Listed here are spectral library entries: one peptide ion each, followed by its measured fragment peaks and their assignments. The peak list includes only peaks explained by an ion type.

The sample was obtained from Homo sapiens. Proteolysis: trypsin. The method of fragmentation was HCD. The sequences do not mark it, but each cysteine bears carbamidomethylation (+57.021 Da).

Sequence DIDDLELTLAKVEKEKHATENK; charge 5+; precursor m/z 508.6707
863.9804 [95] y15++ iso1
863.4794 [81] y15++
854.9706 [29] y15-NH3++
812.9540 [58] y14++
804.4472 [314] y14-NH3++
756.4139 [126] y13++
720.8942 [86] y12++
701.2956 [35] b6+
699.3423 [98] y6+
656.8473 [110] y11++
656.6987 [31] y17+++
613.6830 [53] y16+++
607.3127 [42] y10++
575.9883 [142] y15+++
572.2550 [42] b5+
562.2836 [85] y5+
544.2625 [29] a5+
542.3063 [56] y14+++
504.6111 [50] y13+++
491.2446 [48] y4+
473.1877 [36] internal-DDLE
459.1726 [166] b4+
358.1616 [27] internal-DLE
350.1755 [67] y6++
344.1457 [123] b3+
261.1562 [106] y2+
244.1295 [26] y2-NH3+
243.1344 [97] internal-LE
231.0616 [130] internal-DD
229.1186 [175] b2+
215.1394 [213] internal-LT
203.0667 [96] internal-DD-CO
201.1238 [999] a2+
200.1398 [63] internal-AK
197.1287 [38] internal-LT-H2O
187.1445 [205] internal-LT-CO
147.1131 [90] y1+
130.0864 [37] y1-NH3+
129.1024 [368] y1-H2O+
Assignment confidence: confident, 99%

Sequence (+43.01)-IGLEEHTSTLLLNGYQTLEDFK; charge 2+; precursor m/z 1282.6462
1842.9550 [262] y16+
1741.8916 [223] y15+
1654.8868 [141] y14+
1553.8317 [125] y13+
1440.7427 [220] y12+
1327.6544 [499] y11+
1237.6451 [178] b11+
1214.5674 [455] y10+
1196.0988 [106] y21-NH3++
1124.5654 [154] b10+
1106.5553 [180] b10-H2O+
1100.5184 [296] y9+
1043.5071 [134] y8+
993.4673 [200] b9-H2O+
910.4318 [124] b8+
880.4396 [233] y7+
823.3962 [171] b7+
752.3834 [624] y6+
734.3754 [122] y6-H2O+
722.3489 [278] b6+
651.3396 [537] y5+
538.2544 [384] y4+
520.2404 [145] y4-H2O+
456.2459 [129] b4+
429.1989 [111] internal-GLEE
409.2076 [456] y3+
335.1344 [103] internal-NGY
327.2024 [239] b3+
300.1563 [145] internal-GLE
299.2089 [110] a3+
294.1812 [999] y2+
267.1091 [135] internal-EH
243.1346 [112] internal-LE
239.1143 [143] internal-HT
221.1035 [105] internal-HT-H2O
215.1393 [114] internal-TL
214.1187 [260] b2+
171.1131 [109] internal-GL
147.1130 [188] y1+
136.0760 [127] imm(Y)
130.0866 [117] y1-NH3+
129.1024 [341] a1+
Assignment confidence: confident, 99%

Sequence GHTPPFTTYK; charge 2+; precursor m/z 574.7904
954.4915 [71] y8+
936.4731 [13] y8-H2O+
853.4426 [264] y7+
756.3959 [45] y6+
707.3427 [21] internal-PPFTTY
565.7811 [73] precursor-H2O++
393.2155 [999] y3-H2O+
310.1765 [32] y2+
296.1349 [167] b3+
278.1240 [63] b3-H2O+
249.1234 [24] internal-FT
239.1134 [46] internal-HT
221.1279 [160] internal-FT-CO
195.0874 [471] b2+
167.0927 [75] a2+
147.1128 [92] y1+
136.0755 [97] imm(Y)
130.0860 [54] y1-NH3+
129.1022 [153] y1-H2O+
120.0807 [91] imm(F)
110.0714 [220] imm(H)
84.0812 [167] imm(K-NH3)
Assignment confidence: confident, 99%

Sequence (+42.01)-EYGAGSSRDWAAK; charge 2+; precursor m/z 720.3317
1276.5165 [73] b12-NH3+
1268.5970 [168] y12+
1204.4965 [116] b11-H2O+
1151.4740 [112] b10+
1105.5345 [999] y11+
1088.5199 [82] y11-NH3+
1048.5187 [225] y10+
977.4775 [575] y9+
965.3911 [284] b9+
920.4554 [142] y8+
833.4243 [58] y7+
711.3263 [954] precursor-H2O++
634.8035 [226] y12++
553.2731 [97] y11++
475.2642 [204] y4+
392.1450 [324] b3+
374.1329 [266] b3-H2O+
335.1229 [237] b2+
317.1105 [99] b2-H2O+
307.1281 [855] a2+
289.1855 [97] y3+
218.1495 [653] y2+
201.1244 [60] y2-NH3+
159.0917 [95] imm(W)
147.1127 [596] y1+
144.0650 [381] a1+
136.0756 [196] imm(Y)
130.0858 [179] y1-NH3+
129.1021 [327] y1-H2O+
102.0541 [165] imm(E)
Assignment confidence: confident, 99%

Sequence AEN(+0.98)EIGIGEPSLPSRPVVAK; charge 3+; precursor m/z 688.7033
1336.7554 [260] y13+
1150.6954 [999] y11+
966.6130 [106] y9+
853.5267 [974] y8+
756.4698 [105] y7+
445.1559 [195] b4+
415.1819 [157] internal-N(+0.98)EIG
374.1172 [105] internal-EN(+0.98)E
358.1602 [154] internal-N(+0.98)EI
357.1768 [198] internal-GIGE
356.1085 [217] internal-EN(+0.98)E-H2O
316.1147 [173] b3+
300.1553 [106] internal-EIG
218.1494 [187] y2+
201.0871 [420] b2+
173.0920 [899] a2+
147.1125 [286] y1+
130.0860 [217] y1-NH3+
129.1019 [238] y1-H2O+
Assignment confidence: confident, 99%

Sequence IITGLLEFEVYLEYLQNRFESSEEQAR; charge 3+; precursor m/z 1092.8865
1525.7432 [835] y25++
1475.2142 [445] y24++
1446.6823 [153] y23++
1390.1638 [855] y22++
1333.6221 [778] y21++
1324.6097 [219] y21-H2O++
1269.1104 [999] y20++
1195.5602 [495] y19++
1131.0493 [397] y18++
1081.5021 [463] y17++
999.9797 [90] y16++
943.4336 [221] y15++
878.9091 [343] y14++
806.3645 [157] y7+
797.3774 [59] y13++
503.2586 [64] y4+
498.3242 [195] b5+
480.3134 [82] b5-H2O+
470.3342 [204] a5+
385.2440 [595] b4+
374.2128 [65] y3+
367.2324 [171] b4-H2O+
357.2472 [184] a4+
284.1945 [57] internal-GLL
272.1591 [373] internal-ITG
254.1491 [50] internal-ITG-H2O
243.1346 [48] internal-LE
227.1750 [394] b2+
199.1798 [512] a2+
175.1177 [59] y1+
Assignment confidence: confident, 99%